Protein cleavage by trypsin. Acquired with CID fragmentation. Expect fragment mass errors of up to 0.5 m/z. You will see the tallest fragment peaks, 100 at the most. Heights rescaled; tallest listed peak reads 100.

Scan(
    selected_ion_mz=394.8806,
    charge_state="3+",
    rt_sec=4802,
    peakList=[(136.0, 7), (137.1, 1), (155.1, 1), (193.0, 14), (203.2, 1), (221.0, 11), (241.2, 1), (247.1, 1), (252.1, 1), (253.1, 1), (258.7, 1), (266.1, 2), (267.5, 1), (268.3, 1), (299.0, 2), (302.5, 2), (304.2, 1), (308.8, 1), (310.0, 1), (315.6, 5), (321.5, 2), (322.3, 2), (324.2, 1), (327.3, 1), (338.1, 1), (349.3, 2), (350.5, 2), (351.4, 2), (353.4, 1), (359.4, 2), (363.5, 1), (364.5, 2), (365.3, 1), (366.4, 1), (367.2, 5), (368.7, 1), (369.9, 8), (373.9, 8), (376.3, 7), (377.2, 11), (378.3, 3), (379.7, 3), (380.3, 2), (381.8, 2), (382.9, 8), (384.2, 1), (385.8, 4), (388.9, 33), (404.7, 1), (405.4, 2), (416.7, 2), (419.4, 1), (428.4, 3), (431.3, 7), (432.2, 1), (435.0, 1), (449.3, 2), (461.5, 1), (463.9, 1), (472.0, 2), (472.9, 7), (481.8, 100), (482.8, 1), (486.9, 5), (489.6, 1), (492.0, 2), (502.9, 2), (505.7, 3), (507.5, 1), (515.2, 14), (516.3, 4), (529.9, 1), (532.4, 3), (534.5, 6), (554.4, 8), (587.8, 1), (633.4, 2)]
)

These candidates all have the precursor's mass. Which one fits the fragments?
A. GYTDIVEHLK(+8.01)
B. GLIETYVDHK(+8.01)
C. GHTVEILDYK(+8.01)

A = GYTDIVEHLK(+8.01). The counts of b and y ions that match are 13 for A, 3 for B and 2 for C.

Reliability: very strong
Peaks accounted for:
481.8: y8²⁺
388.9: p-H2O³⁺
193.0: a2
515.2: b9²⁺
221.0: b2
373.9: y6²⁺
431.3: y7²⁺
136.0: Imm-Y
405.4: y3